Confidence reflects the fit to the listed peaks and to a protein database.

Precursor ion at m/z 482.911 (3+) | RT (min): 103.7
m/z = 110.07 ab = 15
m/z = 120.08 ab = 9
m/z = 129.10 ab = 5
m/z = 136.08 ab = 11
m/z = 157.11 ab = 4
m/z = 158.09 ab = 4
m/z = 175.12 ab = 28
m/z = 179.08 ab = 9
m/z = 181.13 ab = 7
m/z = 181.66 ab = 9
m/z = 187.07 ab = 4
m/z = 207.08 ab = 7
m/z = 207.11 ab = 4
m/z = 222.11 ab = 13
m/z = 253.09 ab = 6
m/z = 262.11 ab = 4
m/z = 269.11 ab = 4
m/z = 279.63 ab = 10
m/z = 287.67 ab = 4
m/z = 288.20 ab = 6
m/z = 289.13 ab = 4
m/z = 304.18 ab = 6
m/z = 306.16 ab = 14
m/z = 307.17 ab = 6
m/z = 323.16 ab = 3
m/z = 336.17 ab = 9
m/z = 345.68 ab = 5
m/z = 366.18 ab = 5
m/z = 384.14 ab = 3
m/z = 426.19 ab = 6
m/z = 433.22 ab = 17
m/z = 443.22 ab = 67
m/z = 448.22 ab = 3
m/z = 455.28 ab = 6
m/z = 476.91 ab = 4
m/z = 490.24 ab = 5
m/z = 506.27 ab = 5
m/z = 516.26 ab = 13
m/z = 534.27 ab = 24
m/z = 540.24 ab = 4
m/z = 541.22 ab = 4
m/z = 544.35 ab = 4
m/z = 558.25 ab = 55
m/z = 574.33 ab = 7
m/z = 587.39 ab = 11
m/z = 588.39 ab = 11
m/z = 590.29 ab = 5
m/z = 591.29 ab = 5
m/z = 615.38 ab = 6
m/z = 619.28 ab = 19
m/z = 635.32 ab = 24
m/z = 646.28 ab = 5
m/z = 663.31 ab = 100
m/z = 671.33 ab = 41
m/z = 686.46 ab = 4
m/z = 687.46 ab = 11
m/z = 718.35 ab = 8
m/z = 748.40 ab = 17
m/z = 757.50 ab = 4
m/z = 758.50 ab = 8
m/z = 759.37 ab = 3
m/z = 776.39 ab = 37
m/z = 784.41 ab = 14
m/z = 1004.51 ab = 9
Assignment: RFETELLDHMR (99%)
PTMs: none
Molecular formula: C62H99N19O19S
Calculated monoisotopic mass: 1445.7085 Da
Bond coverage: 9 of 10
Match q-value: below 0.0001
Measured neutral mass: 1445.711 Da
Order not fixed by the main ion series: R1-F2
Peak annotations:
* 110.07 = imm. H
* 120.08 = imm. F
* 157.11 = y1-H2O
* 158.09 = y1-NH3
* 175.12 = y1
* 222.11 = y3++
* 253.09 = int. DH
* 269.11 = int. HM
* 279.63 = y4++
* 289.13 = y2-NH3
* 304.18 = b2
* 306.16 = y2
* 323.16 = b5-H2O++
* 336.17 = y5++
* 366.18 = int. LDH
* 426.19 = y3-NH3
* 433.22 = b3
* 443.22 = y3
* 448.22 = y7-H2O++
* 476.91 = p-H2O+++
* 506.27 = a4
* 516.26 = b4-H2O
* 534.27 = b4
* 540.24 = y4-H2O
* 541.22 = y4-NH3
* 558.25 = y4
* 635.32 = a5
* 646.28 = b5-NH3
* 663.31 = b5
* 671.33 = y5
* 748.40 = a6
* 759.37 = b6-NH3
* 776.39 = b6
* 784.41 = y6
* 1004.51 = b8
Probably mixed in: AFRDEVLAAINVK (3+, m/z 482.61): b4 490.24, y5 544.35, y6 615.38, b5 619.28, b6 718.35

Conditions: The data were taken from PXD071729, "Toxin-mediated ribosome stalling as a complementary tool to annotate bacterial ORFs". Sample from Mycobacterium tuberculosis H37Rv. The digesting enzyme was trypsin. Recorded on Orbitrap Eclipse.